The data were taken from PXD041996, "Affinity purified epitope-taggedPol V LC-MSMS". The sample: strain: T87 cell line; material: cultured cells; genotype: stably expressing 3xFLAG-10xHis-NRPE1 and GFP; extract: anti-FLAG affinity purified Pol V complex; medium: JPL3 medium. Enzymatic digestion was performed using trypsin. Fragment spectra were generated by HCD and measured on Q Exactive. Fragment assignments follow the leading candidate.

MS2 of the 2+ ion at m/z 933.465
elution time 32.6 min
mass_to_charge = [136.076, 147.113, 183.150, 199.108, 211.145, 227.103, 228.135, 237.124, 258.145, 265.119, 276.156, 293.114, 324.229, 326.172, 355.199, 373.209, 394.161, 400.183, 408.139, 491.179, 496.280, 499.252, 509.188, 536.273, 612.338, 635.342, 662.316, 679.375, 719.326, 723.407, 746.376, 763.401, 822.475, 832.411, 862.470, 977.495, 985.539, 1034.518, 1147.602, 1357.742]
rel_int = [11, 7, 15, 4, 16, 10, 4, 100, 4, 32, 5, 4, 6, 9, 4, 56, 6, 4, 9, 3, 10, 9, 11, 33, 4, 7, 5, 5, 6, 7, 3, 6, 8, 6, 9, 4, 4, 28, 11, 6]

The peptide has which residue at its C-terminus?
Lysine (K).

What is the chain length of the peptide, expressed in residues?
Length: 16 residues.

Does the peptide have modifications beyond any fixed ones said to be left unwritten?
No, none.

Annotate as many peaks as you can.
147.113 y1 +K; 276.156 y2 +E; 373.209 y3 +P; 536.273 y4 +Y; 635.342 y5 +V; 763.401 y6 +Q; 862.470 y7 +V; 977.495 y8 +D; 1034.518 y9 +G; 1147.602 y10 +L; 1357.742 y12 +PL; 679.375 y12(2+); 265.119 b2 +TY; 394.161 b3 +E; 509.188 b4 +D; 719.326 b6 +PL; 832.411 b7 +L; 258.145 y2-18; 355.199 y3-18; 746.376 y6-17; 491.179 b4-18; 237.124 a2; 183.150 internal-PL-28; 199.108 internal-PE-28; 211.145 internal-PL; 227.103 internal-PE; 228.135 internal-VQ; 293.114 internal-YE; 324.229 internal-PLL; 326.172 internal-DPL; 400.183 internal-GDVQ; 408.139 internal-YED; 496.280 internal-PLLGD; 136.076 Y immonium

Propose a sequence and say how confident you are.
TYEDPLLGDVQVYPEK
Estimated probability: 0.99

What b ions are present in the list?
b2, b3, b4, b6 and b7.

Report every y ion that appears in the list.
y1, y2, y3, y4, y5, y6, y7, y8, y9, y10 and y12.